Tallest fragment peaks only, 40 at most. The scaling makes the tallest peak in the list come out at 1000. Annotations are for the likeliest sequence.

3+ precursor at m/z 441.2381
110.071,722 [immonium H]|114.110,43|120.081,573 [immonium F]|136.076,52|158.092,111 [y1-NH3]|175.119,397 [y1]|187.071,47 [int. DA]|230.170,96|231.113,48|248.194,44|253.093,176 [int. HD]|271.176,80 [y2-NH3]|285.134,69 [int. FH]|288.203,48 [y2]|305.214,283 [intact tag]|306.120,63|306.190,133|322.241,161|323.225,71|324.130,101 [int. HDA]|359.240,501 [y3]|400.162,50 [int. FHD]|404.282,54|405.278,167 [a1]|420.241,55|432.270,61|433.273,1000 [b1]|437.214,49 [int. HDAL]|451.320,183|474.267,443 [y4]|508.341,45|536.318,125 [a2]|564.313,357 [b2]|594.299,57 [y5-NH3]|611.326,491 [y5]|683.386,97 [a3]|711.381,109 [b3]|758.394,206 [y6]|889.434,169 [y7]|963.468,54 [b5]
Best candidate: [+304.2071]-QMFHDALR, high, 99%
Modifications: a TMTpro tag on the N-terminus | Calculated mass: 1320.6933 Da | Bonds covered: 7 of 7 | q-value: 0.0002 | From protein: Interferon regulatory factor 2-binding protein 1 (Irf2bp1, Q8R3Y8) | Residues whose order the peaks leave open: none

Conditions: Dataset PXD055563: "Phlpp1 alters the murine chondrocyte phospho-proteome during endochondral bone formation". The sample was obtained from Mus musculus. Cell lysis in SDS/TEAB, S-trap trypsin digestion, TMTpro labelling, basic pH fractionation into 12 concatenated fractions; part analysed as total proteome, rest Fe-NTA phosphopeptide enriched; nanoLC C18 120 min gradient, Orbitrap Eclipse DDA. For digestion, trypsin was used.